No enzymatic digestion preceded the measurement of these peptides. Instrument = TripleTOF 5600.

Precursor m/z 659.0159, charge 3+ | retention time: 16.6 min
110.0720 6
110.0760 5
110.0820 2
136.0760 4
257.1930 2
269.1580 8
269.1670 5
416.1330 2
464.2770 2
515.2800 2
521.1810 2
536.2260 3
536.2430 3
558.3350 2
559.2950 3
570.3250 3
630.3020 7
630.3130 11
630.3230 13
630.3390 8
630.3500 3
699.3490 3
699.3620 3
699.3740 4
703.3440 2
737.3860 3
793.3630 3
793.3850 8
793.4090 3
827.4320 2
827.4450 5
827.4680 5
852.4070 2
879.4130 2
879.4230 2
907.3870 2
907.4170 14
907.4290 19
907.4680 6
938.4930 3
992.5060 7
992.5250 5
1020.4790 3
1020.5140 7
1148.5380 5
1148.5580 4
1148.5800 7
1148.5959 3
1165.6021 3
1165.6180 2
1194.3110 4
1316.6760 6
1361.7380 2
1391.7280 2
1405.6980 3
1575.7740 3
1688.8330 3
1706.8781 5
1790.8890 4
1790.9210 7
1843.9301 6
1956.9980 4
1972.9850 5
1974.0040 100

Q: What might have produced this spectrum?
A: GRTLSDYNIQKESTLHL 0.99

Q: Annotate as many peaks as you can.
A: 110.0720: imm. H, 136.0760: imm. Y, 269.1580: y2, 570.3250: y5, 630.3230: b6, 699.3620: y6, 793.3850: b7, 827.4680: y7, 907.4290: b8, 938.4930: y8-NH3, 1020.5140: b9, 1148.5800: b10, 1165.6180: y10-NH3, 1405.6980: b12, 1575.7740: b14-H2O, 1688.8330: b15-H2O, 1706.8781: b15, 1843.9301: b16

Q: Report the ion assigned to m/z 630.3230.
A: The ion observed at m/z 630.3230 is b6. It represents the first 6 residues (GRTLSD), charge 1+.

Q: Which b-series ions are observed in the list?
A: b6, b7, b8, b9, b10, b12, b15 and b16.